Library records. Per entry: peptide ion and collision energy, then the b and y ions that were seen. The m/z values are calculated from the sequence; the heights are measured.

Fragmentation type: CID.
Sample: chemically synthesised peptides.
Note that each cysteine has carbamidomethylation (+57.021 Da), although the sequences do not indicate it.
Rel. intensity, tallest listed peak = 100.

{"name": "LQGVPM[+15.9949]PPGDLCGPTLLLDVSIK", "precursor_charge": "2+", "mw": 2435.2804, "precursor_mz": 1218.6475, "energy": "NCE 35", "productMz": [446.297, 561.324, 642.328, 674.408, 787.492, 897.987, 1001.624, 1008.482, 1020.031, 1069.565, 1098.076, 1098.677, 1121.566, 1155.698, 1281.597, 1315.729, 1338.618, 1428.813, 1543.840, 1600.861, 1649.803, 1697.914, 1794.967, 1875.971], "intensity": [2, 2, 4, 1, 2, 48, 2, 3, 100, 3, 2, 5, 2, 5, 2, 3, 1, 7, 1, 1, 1, 2, 15, 1], "assignment": ["y4", "y5", "b6", "y6", "y7", "y17++", "y9", "b10", "y19++", "y20++", "y21++", "y10", "b11", "y11", "b12", "y12", "b13", "y13", "y14", "y15", "b16", "y16", "y17", "b18"]}

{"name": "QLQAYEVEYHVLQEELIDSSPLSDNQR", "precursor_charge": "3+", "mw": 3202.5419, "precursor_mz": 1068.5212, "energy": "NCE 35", "productMz": [417.220, 532.247, 619.279, 732.363, 733.352, 801.402, 829.416, 832.420, 865.913, 916.448, 922.455, 930.444, 961.463, 986.986, 1003.480, 1040.519, 1043.528, 1101.042, 1118.507, 1122.051, 1124.526, 1144.558, 1186.572, 1188.074, 1231.591, 1236.600, 1293.142, 1300.627, 1336.658, 1344.675, 1360.653, 1382.159, 1394.172, 1417.678, 1451.193, 1473.737, 1481.707, 1515.222, 1601.796, 1602.761, 1730.819, 1859.881], "intensity": [6, 5, 18, 3, 2, 5, 100, 2, 4, 42, 6, 36, 2, 46, 26, 3, 45, 19, 46, 4, 3, 29, 2, 23, 19, 4, 21, 4, 2, 6, 2, 2, 7, 3, 3, 12, 4, 5, 5, 4, 3, 2], "assignment": ["y3", "y4", "y5", "y6", "b6", "b13++", "y7", "b7", "y15++", "y8", "y16++", "b15++", "b8", "b16++", "y9", "y18++", "b17++", "b18++", "y10", "y19++", "b9", "b19++", "y20++", "b20++", "y11", "b21++", "b22++", "y22++", "b23++", "y12", "b11", "y23++", "b24++", "y24++", "b25++", "b12", "y25++", "b26++", "b13", "y14", "y15", "b15"]}

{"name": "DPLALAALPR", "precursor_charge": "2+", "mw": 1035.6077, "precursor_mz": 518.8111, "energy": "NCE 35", "productMz": [175.119, 213.087, 272.172, 326.171, 385.256, 397.208, 412.771, 456.293, 461.298, 510.292, 527.330, 581.329, 640.414, 652.366, 711.451, 765.451, 824.535, 862.503], "intensity": [6, 3, 82, 29, 74, 82, 9, 88, 7, 93, 97, 78, 100, 75, 41, 86, 5, 2], "assignment": ["y1", "b2", "y2", "b3", "y3", "b4", "y8++", "y4", "y9++", "b5", "y5", "b6", "y6", "b7", "y7", "b8", "y8", "b9"]}

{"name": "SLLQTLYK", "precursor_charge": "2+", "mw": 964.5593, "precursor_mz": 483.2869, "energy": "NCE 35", "productMz": [147.113, 201.123, 310.176, 314.207, 383.229, 423.260, 439.771, 442.266, 524.308, 652.366, 656.398, 765.451, 819.461], "intensity": [2, 31, 13, 12, 21, 4, 8, 6, 12, 28, 5, 100, 5], "assignment": ["y1", "b2", "y2", "b3", "y6++", "y3", "y7++", "b4", "y4", "y5", "b6", "y6", "b7"]}

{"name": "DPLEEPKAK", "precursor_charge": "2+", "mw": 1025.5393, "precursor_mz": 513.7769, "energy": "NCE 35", "productMz": [326.171, 407.737, 443.298, 455.214, 456.263, 572.340, 584.256, 701.383, 814.467, 880.441], "intensity": [3, 6, 5, 4, 100, 6, 4, 9, 3, 2], "assignment": ["b3", "y7++", "y4", "b4", "y8++", "y5", "b5", "y6", "y7", "b8"]}

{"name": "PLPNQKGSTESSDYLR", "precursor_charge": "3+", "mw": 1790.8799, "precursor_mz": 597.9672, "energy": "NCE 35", "productMz": [211.144, 451.266, 566.293, 653.325, 740.357, 742.852, 791.379], "intensity": [4, 2, 1, 1, 2, 1, 100], "assignment": ["b2", "y3", "y4", "y5", "y6", "y13++", "y14++"]}

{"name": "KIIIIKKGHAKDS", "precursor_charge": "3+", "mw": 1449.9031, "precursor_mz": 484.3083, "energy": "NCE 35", "productMz": [221.077, 242.186, 307.648, 349.172, 355.270, 371.696, 419.318, 420.209, 435.743, 468.354, 492.285, 516.358, 548.827, 551.877, 581.438, 605.369, 614.289, 615.924, 661.911, 673.438, 709.533, 742.384, 870.479, 983.563], "intensity": [2, 3, 2, 2, 1, 7, 4, 3, 5, 3, 4, 2, 19, 7, 3, 92, 7, 13, 100, 6, 3, 4, 1, 1], "assignment": ["y2", "b2", "y6++", "y3", "b3", "y7++", "b7++", "y4", "y8++", "b4", "y9++", "b9++", "y10++", "b10++", "b5", "y11++", "y6", "b11++", "y12++", "b12++", "b6", "y7", "y8", "y9"]}

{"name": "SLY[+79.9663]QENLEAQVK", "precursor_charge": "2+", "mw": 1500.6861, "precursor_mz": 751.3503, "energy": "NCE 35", "productMz": [246.181, 374.240, 444.153, 445.277, 572.212, 574.320, 651.292, 687.404, 701.254, 707.834, 801.446, 815.297, 928.381, 930.489, 1057.424, 1058.548, 1128.461, 1256.520, 1301.577, 1355.588], "intensity": [10, 13, 29, 64, 20, 100, 74, 44, 32, 7, 60, 16, 48, 55, 24, 62, 13, 20, 36, 29], "assignment": ["y2", "y3", "b3", "y4", "b4", "y5", "y10++", "y6", "b5", "y11++", "y7", "b6", "b7", "y8", "b8", "y9", "b9", "b10", "y10", "b11"]}

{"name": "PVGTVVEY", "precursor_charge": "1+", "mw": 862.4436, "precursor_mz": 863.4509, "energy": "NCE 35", "productMz": [254.150, 311.124, 355.198, 410.192, 454.266, 509.261, 553.334, 610.308, 667.330, 682.377, 766.398], "intensity": [8, 6, 19, 10, 58, 4, 100, 2, 7, 92, 2], "assignment": ["b3", "y2", "b4", "y3", "b5", "y4", "b6", "y5", "y6", "b7", "y7"]}

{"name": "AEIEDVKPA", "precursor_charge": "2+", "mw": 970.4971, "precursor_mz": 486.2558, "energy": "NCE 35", "productMz": [187.108, 201.087, 314.171, 315.203, 329.674, 386.216, 414.271, 441.732, 443.214, 450.737, 529.298, 558.241, 657.309, 658.341, 771.425, 785.404, 882.457, 900.467], "intensity": [66, 50, 21, 58, 3, 70, 31, 84, 25, 58, 45, 18, 88, 100, 90, 46, 2, 1], "assignment": ["y2", "b2", "b3", "y3", "y6++", "y7++", "y4", "b8++", "b4", "y8++", "y5", "b5", "b6", "y6", "y7", "b7", "b8", "y8"]}

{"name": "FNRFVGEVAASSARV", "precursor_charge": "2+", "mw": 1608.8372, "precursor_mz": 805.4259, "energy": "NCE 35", "productMz": [262.119, 274.187, 345.224, 380.719, 418.220, 425.714, 432.257, 473.751, 475.248, 510.767, 519.289, 523.285, 546.285, 565.288, 589.801, 590.326, 596.820, 633.317, 661.363, 664.357, 668.836, 674.870, 721.378, 731.892, 746.886, 760.431, 850.421, 889.474, 946.495, 949.489, 1020.526, 1045.564, 1091.563, 1178.595, 1192.632, 1265.627, 1336.664], "intensity": [4, 2, 4, 1, 26, 1, 4, 3, 2, 4, 13, 3, 4, 9, 4, 17, 1, 2, 44, 18, 3, 22, 9, 13, 73, 79, 73, 14, 100, 29, 33, 55, 36, 17, 82, 9, 16], "assignment": ["b2", "y2", "y3", "y8++", "b3", "b7++", "y4", "y10++", "b8++", "b9++", "y5", "y11++", "b10++", "b4", "b11++", "y6", "y12++", "b12++", "y7", "b5", "b13++", "y13++", "b6", "y14++", "b14++", "y8", "b7", "y9", "y10", "b8", "b9", "y11", "b10", "b11", "y12", "b12", "b13"]}